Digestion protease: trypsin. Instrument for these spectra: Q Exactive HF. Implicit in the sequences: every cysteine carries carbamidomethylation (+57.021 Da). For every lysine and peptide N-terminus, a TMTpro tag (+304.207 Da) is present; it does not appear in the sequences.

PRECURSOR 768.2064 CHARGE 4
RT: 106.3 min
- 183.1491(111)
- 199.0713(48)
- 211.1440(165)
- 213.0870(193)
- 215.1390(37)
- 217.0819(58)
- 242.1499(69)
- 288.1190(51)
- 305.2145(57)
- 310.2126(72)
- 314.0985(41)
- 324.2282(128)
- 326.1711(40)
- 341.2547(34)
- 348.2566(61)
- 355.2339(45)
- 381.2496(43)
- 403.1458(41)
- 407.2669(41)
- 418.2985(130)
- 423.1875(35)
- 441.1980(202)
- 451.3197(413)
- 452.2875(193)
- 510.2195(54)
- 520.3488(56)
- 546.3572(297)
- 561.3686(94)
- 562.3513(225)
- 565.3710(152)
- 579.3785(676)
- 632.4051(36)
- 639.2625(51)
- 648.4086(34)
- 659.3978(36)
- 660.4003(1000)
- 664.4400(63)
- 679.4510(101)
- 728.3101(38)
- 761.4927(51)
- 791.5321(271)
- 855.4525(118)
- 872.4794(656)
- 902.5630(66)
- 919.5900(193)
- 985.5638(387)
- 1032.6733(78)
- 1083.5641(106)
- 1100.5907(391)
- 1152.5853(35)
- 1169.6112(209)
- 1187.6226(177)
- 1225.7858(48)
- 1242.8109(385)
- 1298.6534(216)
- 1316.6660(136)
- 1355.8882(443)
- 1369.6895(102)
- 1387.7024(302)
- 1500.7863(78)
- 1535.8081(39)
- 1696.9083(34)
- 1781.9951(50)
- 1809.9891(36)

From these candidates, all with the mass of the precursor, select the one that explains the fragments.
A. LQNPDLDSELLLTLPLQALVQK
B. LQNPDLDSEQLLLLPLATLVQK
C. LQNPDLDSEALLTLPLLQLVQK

The peptide is LQNPDLDSEALLTLPLLQLVQK (C). Ion matches (b and y): 11 for A, 11 for B and 17 for C.

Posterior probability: 99%
Identified fragments:
- y1, 451.3197
- y2, 579.3785
- y4, 791.5321
- y5, 919.5900
- y6, 1032.6733
- y8, 1242.8109
- y9, 1355.8882
- b1, 418.2985
- b2, 546.3572
- b3, 660.4003
- b5, 872.4794
- b6, 985.5638
- b7, 1100.5907
- b8, 1187.6226
- b9, 1316.6660
- b10, 1387.7024
- b11, 1500.7863
- y2-H2O, 561.3686
- y2-NH3, 562.3513
- y5-NH3, 902.5630
- y8-NH3, 1225.7858
- b5-NH3, 855.4525
- b7-NH3, 1083.5641
- b8-H2O, 1169.6112
- b9-H2O, 1298.6534
- b10-H2O, 1369.6895
- b13-H2O, 1696.9083
- b14-H2O, 1809.9891
- a3, 632.4051
- internal LP-CO, 183.1491
- internal SE-H2O, 199.0713
- internal LP, 211.1440
- internal PD, 213.0870
- internal LT, 215.1390
- internal SE, 217.0819
- internal LQ, 242.1499
- internal SEA, 288.1190
- internal LPL, 324.2282
- internal PDL, 326.1711
- internal LLQ, 355.2339
- internal DSEA, 403.1458
- internal PDLD, 441.1980
- internal PLLQ, 452.2875
- internal PLLQL, 565.3710
- internal PLLQLV, 664.4400
- tag ion, 305.2145